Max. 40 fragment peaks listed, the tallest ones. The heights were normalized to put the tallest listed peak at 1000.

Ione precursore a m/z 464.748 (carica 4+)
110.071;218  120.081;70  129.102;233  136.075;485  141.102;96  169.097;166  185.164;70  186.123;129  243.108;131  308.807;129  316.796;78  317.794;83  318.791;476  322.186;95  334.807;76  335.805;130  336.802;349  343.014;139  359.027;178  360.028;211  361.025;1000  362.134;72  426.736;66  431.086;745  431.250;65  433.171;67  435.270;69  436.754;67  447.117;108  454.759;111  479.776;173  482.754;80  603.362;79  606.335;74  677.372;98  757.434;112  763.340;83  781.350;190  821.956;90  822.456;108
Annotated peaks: y(2) (243.108), y(5) (606.335), y(6) (677.372), y(8)(2+) (431.250), y(9)(2+) (479.776), b(3)-H2O (362.134), b(4)-H2O (433.171), b(7)-H2O (781.350), int IAH (322.186), int IAHL (435.270), int PAIAHL (603.362), imm H (110.071), imm Y (136.075)
Rank 1: ESYAGKYVPAIAHLIHS [90%]
Modifications: none; Elemental formula: C86H130N22O24; Calculated mass: 1854.9628 Da; Intensity explained: 26%; Bonds covered: 5 of 16; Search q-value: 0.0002; Protein: Probable serine carboxypeptidase CPVL (CPVL, Q9H3G5); Residues: 203-219; Species: Homo sapiens; Observed mass: 1854.963 Da

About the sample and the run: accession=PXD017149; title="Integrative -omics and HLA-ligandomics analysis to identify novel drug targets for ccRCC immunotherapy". Material from Homo sapiens was analysed. Sample conditions: material: tumor tissue; clinical group: clear cell renal cell carcinoma; extract: HLA class II peptides (Tü39 and L243 immunoprecipitation). The peptides under study were measured in the absence of a protease digestion step. Setup: LTQ Orbitrap, HCD.